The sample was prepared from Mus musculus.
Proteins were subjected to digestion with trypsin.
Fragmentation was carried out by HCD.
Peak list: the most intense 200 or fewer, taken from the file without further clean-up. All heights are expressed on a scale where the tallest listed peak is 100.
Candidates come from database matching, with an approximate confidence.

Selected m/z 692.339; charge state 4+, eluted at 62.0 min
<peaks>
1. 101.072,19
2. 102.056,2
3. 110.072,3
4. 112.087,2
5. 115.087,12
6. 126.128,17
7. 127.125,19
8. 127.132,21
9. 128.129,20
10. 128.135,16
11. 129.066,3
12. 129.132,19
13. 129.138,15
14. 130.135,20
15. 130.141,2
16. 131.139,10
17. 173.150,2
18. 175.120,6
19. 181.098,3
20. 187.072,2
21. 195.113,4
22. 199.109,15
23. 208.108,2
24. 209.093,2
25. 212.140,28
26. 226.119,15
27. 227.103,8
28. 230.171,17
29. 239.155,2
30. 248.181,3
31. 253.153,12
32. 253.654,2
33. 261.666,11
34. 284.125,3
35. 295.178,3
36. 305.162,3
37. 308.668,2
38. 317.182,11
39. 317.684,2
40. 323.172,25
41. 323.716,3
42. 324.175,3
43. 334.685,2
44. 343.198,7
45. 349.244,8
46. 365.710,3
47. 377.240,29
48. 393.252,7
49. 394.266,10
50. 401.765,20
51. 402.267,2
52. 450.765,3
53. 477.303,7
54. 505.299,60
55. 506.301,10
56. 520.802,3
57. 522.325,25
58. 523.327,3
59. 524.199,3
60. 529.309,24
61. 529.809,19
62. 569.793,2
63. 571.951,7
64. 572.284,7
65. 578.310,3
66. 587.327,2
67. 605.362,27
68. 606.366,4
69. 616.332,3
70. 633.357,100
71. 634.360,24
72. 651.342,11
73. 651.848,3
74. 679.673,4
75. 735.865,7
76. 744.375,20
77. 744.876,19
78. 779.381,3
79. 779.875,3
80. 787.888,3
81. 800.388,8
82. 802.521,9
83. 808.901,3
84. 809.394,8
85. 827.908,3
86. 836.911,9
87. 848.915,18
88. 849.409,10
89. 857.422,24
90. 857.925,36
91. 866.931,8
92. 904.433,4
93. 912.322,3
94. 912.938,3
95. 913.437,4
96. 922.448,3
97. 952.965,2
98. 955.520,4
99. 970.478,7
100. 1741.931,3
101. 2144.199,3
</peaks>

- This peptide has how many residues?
  20 residues.

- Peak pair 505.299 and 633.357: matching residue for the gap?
  Taking the difference yields 128.058, in agreement with glutamine (Q), residue mass 128.059.

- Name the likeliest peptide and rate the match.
  (tmt)-FQQPPQPEGEEDAS(ph)DGGRK(tmt)R
Estimated probability: 99%

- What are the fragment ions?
  175.120 is y1; 802.521 is y5; 401.765 is y5^2; 377.240 is b1; 505.299 is b2; 633.357 is b3; 955.520 is b6; 393.252 is y5-NH3^2; 450.765 is y6-NH3^2; 529.309 is y8-H3PO4^2; 651.342 is y10-H3PO4^2; 744.375 is y12-H3PO4^2; 808.901 is y13-H3PO4^2; 857.422 is y14-H3PO4^2; 616.332 is b3-NH3; 349.244 is a1; 477.303 is a2; 605.362 is a3; 187.072 is int EG; 195.113 is int PP; 199.109 is int PE-CO; 209.093 is int PE-H2O; 226.119 is int QP; 227.103 is int PE; 284.125 is int PEG; 323.172 is int QPP; 101.072 is imm Q; 102.056 is imm E; 112.087 is imm R-NH3; 230.171 is intact tag; 126.128 is reporter ion; 127.125 is reporter ion; 127.132 is reporter ion; 128.129 is reporter ion; 128.135 is reporter ion; 129.132 is reporter ion; 129.138 is reporter ion; 130.135 is reporter ion; 130.141 is reporter ion; 131.139 is reporter ion; 324.175 is int QPP+i; 402.267 is y5^2+i; 506.301 is b2+i; 529.809 is y8-H3PO4^2+i; 606.366 is a3+i; 634.360 is b3+i; 651.848 is y10-H3PO4^2+i; 744.876 is y12-H3PO4^2+i; 857.925 is y14-H3PO4^2+i